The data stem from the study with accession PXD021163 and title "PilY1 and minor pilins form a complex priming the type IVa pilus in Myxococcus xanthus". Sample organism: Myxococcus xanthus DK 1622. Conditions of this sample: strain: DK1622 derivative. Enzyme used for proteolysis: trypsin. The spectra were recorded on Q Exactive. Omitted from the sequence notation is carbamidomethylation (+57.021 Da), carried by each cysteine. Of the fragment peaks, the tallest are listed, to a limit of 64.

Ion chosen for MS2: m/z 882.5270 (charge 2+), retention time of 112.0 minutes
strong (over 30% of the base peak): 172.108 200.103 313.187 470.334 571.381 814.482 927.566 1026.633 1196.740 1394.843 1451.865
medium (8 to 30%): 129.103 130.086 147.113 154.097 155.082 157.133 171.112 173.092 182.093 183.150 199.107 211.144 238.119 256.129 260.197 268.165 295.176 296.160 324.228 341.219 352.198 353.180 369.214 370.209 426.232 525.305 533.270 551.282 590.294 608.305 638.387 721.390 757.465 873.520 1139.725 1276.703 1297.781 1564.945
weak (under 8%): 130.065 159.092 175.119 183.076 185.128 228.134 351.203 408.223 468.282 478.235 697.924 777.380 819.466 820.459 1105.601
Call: QALGPTGLVLGWTPLLK, probability 99%
Mods: none
Calculated monoisotopic mass: 1763.0345 Da
Share of listed intensity explained: 87%
Bond coverage: 14 of 16
Source protein: SnoaL-like domain-containing protein (MXAN_7348, Q1CVW7)
Protein positions: 121-137
Neutral mass: 1763.039 Da
Annotated peaks: 147.113 y1 | 260.197 y2 | 470.334 y4 | 571.381 y5 | 757.465 y6 | 814.482 y7 | 927.566 y8 | 1026.633 y9 | 1139.725 y10 | 1196.740 y11 | 1297.781 y12 | 1394.843 y13 | 697.924 y13 2+ | 1451.865 y14 | 1564.945 y15 | 200.103 b2 | 313.187 b3 | 370.209 b4 | 129.103 y1-H2O | 130.086 y1-NH3 | 182.093 b2-H2O | 183.076 b2-NH3 | 295.176 b3-H2O | 296.160 b3-NH3 | 352.198 b4-H2O | 353.180 b4-NH3 | 551.282 b6-NH3 | 608.305 b7-NH3 | 721.390 b8-NH3 | 819.466 b9-H2O | 820.459 b9-NH3 | 1276.703 b13-H2O | 172.108 a2 | 873.520 precursor-H2O 2+ | 155.082 int GP | 157.133 int AL-CO | 171.112 int LG | 183.150 int PL-CO | 185.128 int AL | 199.107 int PT | 211.144 int PL | 238.119 int GPT-H2O | 256.129 int GPT | 268.165 int LGP | 324.228 int PLL | 369.214 int LGPT | 468.282 int PTGLV | 159.092 immonium W